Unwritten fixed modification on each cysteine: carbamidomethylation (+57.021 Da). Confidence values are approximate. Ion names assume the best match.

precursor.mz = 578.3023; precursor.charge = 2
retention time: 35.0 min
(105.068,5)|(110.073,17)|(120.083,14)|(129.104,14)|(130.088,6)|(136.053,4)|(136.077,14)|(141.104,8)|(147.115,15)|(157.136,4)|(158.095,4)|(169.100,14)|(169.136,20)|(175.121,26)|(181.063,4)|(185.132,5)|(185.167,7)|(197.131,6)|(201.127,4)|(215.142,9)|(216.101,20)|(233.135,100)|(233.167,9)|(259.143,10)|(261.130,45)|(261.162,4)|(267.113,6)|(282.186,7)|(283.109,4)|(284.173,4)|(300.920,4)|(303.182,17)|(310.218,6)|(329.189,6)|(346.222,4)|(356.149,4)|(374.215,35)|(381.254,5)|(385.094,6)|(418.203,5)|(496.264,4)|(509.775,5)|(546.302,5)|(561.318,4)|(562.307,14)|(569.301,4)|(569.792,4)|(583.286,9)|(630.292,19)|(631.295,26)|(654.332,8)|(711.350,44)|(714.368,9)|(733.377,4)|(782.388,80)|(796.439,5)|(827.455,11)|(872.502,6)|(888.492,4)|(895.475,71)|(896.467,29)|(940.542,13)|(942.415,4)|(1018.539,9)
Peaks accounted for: 175.121 = y1 +R, 583.286 = y5, 654.332 = y6 +A, 711.350 = y7 +G, 782.388 = y8 +A, 895.475 = y9 +I, 261.130 = b2 +M(+15.99)I, 374.215 = b3 +I, 158.095 = y1-NH3, 197.131 = b2-CH4SO, 310.218 = b3-CH4SO, 381.254 = b4-CH4SO, 233.135 = a2, 346.222 = a3, 546.302 = precursor-CH4SO²⁺, 569.301 = precursor-H2O²⁺, 569.792 = precursor-NH3²⁺, 157.136 = internal IA-CO, 185.132 = internal IA, 216.101 = internal GAS, 136.077 = Imm-Y
What it could be: {"M(+15.99)IIAGASAYSR": "99%"}
Modified residues: oxidation on M1 | Formula: C49H82N14O16S | Error: +12.7 ppm | Share of listed intensity explained: 56% | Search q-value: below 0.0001 | Organism: Carnobacterium divergens | Neutral mass: 1154.590 Da | Stretches of unproven order: M1-I2, S7-S10

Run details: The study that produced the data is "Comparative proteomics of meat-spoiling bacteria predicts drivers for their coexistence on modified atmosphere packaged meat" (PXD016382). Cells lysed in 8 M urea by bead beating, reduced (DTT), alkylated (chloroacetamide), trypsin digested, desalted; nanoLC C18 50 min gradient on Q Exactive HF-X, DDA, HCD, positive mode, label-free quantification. Experimental condition: material: bacterial cells; medium: meat simulation medium; time: exponential growth phase. The proteins underwent trypsin digestion. The fragmentation method was HCD, and the measurements were made on Q Exactive HF-X.